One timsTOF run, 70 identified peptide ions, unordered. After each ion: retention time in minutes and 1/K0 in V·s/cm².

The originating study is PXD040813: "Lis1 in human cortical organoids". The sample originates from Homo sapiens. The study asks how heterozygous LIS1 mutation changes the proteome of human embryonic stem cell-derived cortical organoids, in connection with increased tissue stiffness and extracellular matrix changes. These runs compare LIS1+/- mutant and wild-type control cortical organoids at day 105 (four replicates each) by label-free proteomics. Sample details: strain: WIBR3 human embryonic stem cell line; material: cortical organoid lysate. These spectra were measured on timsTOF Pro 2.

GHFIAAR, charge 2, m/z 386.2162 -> 1/K0 0.727, RT 7.1 min
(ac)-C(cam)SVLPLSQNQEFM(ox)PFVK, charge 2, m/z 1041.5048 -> 1/K0 1.154, RT 82.0 min
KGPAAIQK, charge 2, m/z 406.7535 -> 1/K0 0.726, RT 2.5 min
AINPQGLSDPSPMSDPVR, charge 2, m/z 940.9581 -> 1/K0 1.078, RT 48.8 min
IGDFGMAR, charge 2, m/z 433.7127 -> 1/K0 0.750, RT 29.6 min
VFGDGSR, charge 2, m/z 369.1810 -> 1/K0 0.711, RT 7.3 min
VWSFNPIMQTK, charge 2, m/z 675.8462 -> 1/K0 0.932, RT 59.7 min
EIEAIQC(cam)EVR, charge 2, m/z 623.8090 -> 1/K0 0.926, RT 30.7 min
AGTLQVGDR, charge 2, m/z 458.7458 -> 1/K0 0.740, RT 12.3 min
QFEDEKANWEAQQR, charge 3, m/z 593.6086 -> 1/K0 0.829, RT 23.9 min
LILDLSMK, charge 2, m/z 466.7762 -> 1/K0 0.786, RT 57.2 min
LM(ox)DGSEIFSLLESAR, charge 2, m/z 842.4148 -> 1/K0 1.025, RT 78.5 min
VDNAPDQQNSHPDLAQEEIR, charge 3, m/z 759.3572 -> 1/K0 0.862, RT 29.3 min
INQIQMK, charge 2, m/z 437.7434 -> 1/K0 0.761, RT 14.4 min
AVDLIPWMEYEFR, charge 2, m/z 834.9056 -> 1/K0 1.031, RT 88.3 min
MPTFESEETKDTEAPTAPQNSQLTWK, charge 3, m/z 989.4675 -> 1/K0 0.978, RT 51.3 min
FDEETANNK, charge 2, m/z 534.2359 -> 1/K0 0.816, RT 7.2 min
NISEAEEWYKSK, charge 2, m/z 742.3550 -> 1/K0 0.997, RT 31.4 min
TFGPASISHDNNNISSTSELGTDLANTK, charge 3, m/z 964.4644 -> 1/K0 1.013, RT 52.6 min
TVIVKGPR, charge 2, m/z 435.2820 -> 1/K0 0.800, RT 8.7 min
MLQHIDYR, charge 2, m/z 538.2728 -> 1/K0 0.856, RT 19.8 min
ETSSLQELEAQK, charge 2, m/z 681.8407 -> 1/K0 0.919, RT 30.4 min
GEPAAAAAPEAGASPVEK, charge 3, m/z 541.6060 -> 1/K0 0.837, RT 25.3 min
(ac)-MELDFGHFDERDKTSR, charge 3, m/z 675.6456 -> 1/K0 0.875, RT 53.0 min
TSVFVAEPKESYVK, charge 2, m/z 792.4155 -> 1/K0 1.079, RT 35.1 min
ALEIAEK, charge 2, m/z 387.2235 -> 1/K0 0.706, RT 13.5 min
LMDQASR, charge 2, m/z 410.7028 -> 1/K0 0.720, RT 7.2 min
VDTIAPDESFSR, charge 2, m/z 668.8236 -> 1/K0 0.906, RT 36.9 min
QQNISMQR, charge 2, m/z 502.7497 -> 1/K0 0.822, RT 9.5 min
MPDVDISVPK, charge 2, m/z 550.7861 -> 1/K0 0.843, RT 48.4 min
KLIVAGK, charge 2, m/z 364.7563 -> 1/K0 0.707, RT 6.8 min
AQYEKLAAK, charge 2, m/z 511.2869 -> 1/K0 0.855, RT 8.1 min
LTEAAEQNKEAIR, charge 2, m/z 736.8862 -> 1/K0 0.986, RT 11.5 min
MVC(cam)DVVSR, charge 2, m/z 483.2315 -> 1/K0 0.790, RT 19.2 min
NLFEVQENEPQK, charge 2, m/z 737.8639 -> 1/K0 0.954, RT 37.9 min
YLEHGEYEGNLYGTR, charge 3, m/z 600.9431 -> 1/K0 0.817, RT 33.1 min
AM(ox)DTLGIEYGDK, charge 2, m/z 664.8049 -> 1/K0 0.910, RT 35.6 min
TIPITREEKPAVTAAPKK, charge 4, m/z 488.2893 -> 1/K0 0.775, RT 19.0 min
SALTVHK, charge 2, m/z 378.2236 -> 1/K0 0.711, RT 3.9 min
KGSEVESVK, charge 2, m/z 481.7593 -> 1/K0 0.762, RT 1.7 min
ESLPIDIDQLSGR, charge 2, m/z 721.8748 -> 1/K0 0.954, RT 61.7 min
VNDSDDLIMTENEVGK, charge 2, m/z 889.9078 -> 1/K0 1.050, RT 45.5 min
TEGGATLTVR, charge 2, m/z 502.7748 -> 1/K0 0.800, RT 16.1 min
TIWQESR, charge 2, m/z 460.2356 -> 1/K0 0.775, RT 19.0 min
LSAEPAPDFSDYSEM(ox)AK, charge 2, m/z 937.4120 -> 1/K0 1.071, RT 45.9 min
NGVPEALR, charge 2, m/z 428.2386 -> 1/K0 0.763, RT 15.4 min
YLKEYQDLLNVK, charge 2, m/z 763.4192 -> 1/K0 1.027, RT 52.3 min
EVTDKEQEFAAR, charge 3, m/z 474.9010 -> 1/K0 0.759, RT 16.2 min
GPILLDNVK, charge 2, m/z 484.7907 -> 1/K0 0.779, RT 45.1 min
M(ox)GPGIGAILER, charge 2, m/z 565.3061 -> 1/K0 0.855, RT 47.2 min
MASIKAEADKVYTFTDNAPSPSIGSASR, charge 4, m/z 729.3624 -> 1/K0 0.913, RT 89.9 min
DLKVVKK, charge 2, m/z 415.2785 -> 1/K0 0.762, RT 3.8 min
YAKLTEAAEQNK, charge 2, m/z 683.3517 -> 1/K0 0.939, RT 11.7 min
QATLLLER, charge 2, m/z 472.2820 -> 1/K0 0.791, RT 33.3 min
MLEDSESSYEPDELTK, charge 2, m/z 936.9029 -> 1/K0 1.077, RT 44.7 min
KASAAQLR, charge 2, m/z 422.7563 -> 1/K0 0.755, RT 0.8 min
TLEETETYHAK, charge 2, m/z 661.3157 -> 1/K0 0.921, RT 11.1 min
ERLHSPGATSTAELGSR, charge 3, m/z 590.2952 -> 1/K0 0.815, RT 8.6 min
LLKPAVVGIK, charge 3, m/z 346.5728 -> 1/K0 0.692, RT 32.6 min
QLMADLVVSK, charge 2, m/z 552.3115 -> 1/K0 0.864, RT 46.8 min
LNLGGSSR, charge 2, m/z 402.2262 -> 1/K0 0.729, RT 11.0 min
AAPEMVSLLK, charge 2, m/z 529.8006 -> 1/K0 0.839, RT 49.8 min
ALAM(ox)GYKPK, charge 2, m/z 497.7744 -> 1/K0 0.841, RT 7.8 min
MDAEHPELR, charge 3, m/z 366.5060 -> 1/K0 0.715, RT 15.8 min
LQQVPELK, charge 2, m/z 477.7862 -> 1/K0 0.817, RT 28.4 min
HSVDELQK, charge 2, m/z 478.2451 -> 1/K0 0.804, RT 6.7 min
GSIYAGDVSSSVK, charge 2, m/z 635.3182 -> 1/K0 0.928, RT 28.6 min
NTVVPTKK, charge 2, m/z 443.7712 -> 1/K0 0.774, RT 3.9 min
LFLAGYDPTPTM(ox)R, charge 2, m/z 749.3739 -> 1/K0 0.980, RT 52.5 min
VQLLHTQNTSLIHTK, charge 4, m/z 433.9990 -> 1/K0 0.753, RT 31.8 min